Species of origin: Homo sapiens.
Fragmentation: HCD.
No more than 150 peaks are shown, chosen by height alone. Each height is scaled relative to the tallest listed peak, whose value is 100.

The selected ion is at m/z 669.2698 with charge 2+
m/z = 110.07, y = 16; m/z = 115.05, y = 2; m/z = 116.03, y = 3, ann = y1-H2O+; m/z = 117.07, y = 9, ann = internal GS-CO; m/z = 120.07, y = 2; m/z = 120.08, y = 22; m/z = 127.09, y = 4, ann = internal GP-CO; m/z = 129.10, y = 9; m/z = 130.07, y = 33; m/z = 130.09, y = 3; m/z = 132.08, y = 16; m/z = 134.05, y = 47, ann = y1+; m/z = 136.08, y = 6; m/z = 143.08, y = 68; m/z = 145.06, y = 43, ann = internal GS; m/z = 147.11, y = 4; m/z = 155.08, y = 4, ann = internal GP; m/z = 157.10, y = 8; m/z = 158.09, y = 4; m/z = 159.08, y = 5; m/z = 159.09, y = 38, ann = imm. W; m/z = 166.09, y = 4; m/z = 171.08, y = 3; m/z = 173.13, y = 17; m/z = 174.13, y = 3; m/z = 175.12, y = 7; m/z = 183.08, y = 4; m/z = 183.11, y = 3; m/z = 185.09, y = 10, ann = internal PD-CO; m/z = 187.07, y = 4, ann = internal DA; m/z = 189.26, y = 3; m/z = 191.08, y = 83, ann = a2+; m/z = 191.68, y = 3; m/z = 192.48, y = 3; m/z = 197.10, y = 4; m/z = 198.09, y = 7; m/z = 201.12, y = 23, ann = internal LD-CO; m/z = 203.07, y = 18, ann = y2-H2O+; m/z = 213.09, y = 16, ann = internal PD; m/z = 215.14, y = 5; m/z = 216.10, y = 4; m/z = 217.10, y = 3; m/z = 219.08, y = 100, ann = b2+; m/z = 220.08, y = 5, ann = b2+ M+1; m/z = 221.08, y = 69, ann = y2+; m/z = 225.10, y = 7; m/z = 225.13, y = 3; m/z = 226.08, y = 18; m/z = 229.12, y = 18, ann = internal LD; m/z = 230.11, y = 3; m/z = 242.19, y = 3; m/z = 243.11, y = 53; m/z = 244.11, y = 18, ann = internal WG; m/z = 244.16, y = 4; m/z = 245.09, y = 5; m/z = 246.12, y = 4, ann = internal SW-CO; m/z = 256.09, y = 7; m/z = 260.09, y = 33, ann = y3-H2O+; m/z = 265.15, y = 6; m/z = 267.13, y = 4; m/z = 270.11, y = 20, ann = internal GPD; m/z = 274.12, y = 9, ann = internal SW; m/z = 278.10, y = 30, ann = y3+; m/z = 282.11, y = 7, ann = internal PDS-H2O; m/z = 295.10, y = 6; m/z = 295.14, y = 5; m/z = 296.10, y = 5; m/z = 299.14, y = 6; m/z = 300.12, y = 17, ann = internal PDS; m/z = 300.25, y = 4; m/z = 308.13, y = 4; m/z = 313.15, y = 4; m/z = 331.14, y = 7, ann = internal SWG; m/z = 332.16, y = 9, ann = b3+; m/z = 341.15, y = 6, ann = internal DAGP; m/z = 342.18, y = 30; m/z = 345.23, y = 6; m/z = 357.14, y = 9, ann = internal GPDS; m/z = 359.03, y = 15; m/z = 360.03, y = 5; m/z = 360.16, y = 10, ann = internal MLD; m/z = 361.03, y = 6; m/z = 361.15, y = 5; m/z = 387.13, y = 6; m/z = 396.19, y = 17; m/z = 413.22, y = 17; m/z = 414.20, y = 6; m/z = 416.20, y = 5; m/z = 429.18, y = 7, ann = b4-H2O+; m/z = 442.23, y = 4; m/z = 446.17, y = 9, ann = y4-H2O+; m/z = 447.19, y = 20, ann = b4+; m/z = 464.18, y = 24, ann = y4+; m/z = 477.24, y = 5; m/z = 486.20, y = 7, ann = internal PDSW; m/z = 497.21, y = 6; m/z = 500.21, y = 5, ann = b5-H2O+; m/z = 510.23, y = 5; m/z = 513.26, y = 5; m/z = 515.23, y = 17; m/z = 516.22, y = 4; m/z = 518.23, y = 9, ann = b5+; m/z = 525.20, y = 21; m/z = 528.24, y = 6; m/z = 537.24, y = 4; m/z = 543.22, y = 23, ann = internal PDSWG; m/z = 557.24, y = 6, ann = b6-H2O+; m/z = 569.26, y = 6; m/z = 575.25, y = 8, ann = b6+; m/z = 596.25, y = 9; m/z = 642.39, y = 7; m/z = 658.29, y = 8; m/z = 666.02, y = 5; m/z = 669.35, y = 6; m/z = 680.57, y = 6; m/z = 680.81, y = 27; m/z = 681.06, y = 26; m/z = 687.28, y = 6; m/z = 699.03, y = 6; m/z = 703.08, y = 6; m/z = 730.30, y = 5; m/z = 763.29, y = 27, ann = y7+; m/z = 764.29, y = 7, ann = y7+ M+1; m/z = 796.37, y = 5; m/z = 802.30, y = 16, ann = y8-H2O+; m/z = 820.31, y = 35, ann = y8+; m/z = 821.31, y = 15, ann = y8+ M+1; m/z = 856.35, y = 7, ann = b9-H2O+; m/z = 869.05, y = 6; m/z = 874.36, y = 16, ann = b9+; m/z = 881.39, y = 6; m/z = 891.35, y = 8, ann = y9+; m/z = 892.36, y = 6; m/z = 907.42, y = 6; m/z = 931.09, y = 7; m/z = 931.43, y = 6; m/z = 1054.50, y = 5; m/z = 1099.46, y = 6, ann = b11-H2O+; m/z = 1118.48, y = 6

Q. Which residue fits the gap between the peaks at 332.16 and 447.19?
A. The step is 115.03; aspartate (D) has residue mass 115.03 and matches it.

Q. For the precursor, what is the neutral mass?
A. 1336.525 Da, from (m/z − 1.00728) × 2.

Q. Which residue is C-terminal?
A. It is aspartate (D).

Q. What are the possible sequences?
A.
1. SMLDAGPDSWGSD | 99%